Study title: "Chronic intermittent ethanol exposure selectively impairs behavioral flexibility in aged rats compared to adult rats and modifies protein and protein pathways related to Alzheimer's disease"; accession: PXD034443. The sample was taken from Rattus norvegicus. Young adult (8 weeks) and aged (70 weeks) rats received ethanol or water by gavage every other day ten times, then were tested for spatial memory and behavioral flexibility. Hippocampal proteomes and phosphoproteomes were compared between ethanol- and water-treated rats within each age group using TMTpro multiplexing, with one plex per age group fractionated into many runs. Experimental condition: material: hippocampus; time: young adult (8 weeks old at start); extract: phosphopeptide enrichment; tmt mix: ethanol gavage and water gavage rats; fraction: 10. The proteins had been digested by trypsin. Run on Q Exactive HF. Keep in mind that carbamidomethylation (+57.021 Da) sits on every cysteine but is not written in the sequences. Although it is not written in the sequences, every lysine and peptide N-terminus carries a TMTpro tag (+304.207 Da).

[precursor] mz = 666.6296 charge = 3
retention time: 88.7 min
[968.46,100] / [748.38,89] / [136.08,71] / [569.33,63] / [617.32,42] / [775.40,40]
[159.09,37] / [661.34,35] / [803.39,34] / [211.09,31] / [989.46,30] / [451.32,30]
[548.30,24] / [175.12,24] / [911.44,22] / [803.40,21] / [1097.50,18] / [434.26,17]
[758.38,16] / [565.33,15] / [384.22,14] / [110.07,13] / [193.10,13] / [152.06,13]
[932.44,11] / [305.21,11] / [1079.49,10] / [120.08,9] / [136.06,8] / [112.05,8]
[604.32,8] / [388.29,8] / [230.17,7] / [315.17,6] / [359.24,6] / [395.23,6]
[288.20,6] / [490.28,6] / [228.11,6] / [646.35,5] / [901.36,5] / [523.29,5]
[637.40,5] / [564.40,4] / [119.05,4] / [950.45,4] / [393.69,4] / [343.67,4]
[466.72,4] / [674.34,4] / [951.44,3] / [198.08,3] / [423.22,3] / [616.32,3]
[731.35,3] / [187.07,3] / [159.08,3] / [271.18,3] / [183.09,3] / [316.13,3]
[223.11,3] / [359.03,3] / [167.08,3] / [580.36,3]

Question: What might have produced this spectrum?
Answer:
#1 ENS[+79.9663]WEGYSGNMAIR (secure, 99%)

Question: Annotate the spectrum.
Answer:
* 136.08 = imm(Y)
* 159.08 = int EG-CO
* 159.09 = imm(W)
* 175.12 = y1
* 187.07 = int EG
* 271.18 = y2-NH3
* 288.20 = y2
* 305.21 = cleaved tag
* 316.13 = int WE
* 359.24 = y3
* 434.26 = b1
* 490.28 = y4
* 548.30 = b2
* 604.32 = y5
* 617.32 = b3-H3PO4
* 661.34 = y6
* 731.35 = y7-NH3
* 748.38 = y7
* 803.40 = b4-H3PO4
* 911.44 = y8
* 932.44 = b5-H3PO4
* 950.45 = y9-H2O
* 951.44 = y9-NH3
* 968.46 = y9
* 989.46 = b6-H3PO4
* 1079.49 = y10-H2O
* 1097.50 = y10

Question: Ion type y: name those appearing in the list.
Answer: y1, y2, y3, y4, y5, y6, y7, y8, y9 and y10.